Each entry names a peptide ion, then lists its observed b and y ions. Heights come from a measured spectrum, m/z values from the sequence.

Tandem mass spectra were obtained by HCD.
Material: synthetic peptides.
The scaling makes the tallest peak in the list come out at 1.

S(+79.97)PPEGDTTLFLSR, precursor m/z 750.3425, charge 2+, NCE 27
666.843;1.00 = y12++ / 1138.574;0.93 = y10 / 1235.627;0.88 = y11 / 618.317;0.59 = y11++ / 1009.531;0.43 = y9 /
837.483;0.23 = y7 / 522.303;0.20 = y4 / 952.510;0.20 = y8 / 262.151;0.15 = y2 / 375.235;0.13 = y3 /
736.435;0.11 = y6 / 635.388;0.09 = y5 / 175.119;0.07 = y1 / 265.058;0.02 = b2 / 505.269;0.02 = y9++ /
362.111;0.01 = b3

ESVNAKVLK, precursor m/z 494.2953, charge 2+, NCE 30
672.440;1.00 = y6 / 147.113;0.51 = y1 / 359.265;0.33 = y3 / 771.509;0.33 = y7 / 260.197;0.29 = y2 /
217.082;0.13 = b2 / 386.258;0.10 = y7++ / 858.541;0.10 = y8 / 336.724;0.08 = y6++ / 316.150;0.03 = b3 /
429.774;0.03 = y8++ / 558.397;0.02 = y5 / 728.394;0.02 = b7 / 841.478;0.02 = b8 / 487.360;0.01 = y4 /
629.325;0.01 = b6

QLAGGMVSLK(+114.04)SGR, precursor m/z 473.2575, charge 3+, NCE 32
761.426;1.00 = y6 / 561.310;0.67 = y4 / 319.172;0.49 = y3 / 674.394;0.32 = y5 / 860.495;0.24 = y7 /
337.701;0.10 = y5++ / 381.217;0.09 = y6++ / 232.140;0.08 = y2 / 242.150;0.07 = b2 / 430.751;0.07 = y7++ /
496.271;0.07 = y8++ / 558.270;0.07 = b6 / 175.119;0.06 = y1 / 281.159;0.06 = y4++ / 427.230;0.04 = b5 /
553.293;0.04 = y10++ / 313.187;0.03 = b3 / 524.782;0.03 = y9++ / 588.811;0.03 = y11++ / 991.535;0.02 = y8 /
857.455;0.01 = b9 / 1048.557;0.01 = y9 / 1105.578;0.01 = y10